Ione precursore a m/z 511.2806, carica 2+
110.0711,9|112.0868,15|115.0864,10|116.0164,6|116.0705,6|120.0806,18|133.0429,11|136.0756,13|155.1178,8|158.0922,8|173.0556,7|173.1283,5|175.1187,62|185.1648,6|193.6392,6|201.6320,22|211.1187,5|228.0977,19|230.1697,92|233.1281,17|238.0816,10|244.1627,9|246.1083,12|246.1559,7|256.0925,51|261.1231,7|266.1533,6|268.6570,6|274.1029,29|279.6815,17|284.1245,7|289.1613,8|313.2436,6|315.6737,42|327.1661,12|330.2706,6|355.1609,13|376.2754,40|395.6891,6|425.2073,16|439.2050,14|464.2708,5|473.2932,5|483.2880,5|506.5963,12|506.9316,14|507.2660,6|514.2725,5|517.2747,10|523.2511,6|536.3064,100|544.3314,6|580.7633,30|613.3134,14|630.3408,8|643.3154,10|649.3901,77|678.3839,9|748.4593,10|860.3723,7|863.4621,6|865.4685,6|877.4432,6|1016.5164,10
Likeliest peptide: DGTVLC(cam)K(tmt)
Confidence: high
Alternative assignments: n/a
Precursor error: -1.0 ppm
Share of listed intensity explained: 43%
Annotation: {"y1": 376.28, "y2": 536.31, "y3": 649.39, "y4": 748.46, "b2": 173.06, "b3": 274.10, "b3-H2O": 256.09, "b4-H2O": 355.16, "a3": 246.11, "immonium C(cam)": 133.04, "tag ion": 230.17}

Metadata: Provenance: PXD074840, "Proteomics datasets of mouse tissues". The biological source of the sample is Mus musculus. Recorded for this sample: strain: C57BL/6N; sex: male and female mixed in TMT set. Digest: trypsin. Mass spectrometer: Orbitrap Exploris 240. Fragmentation method: HCD.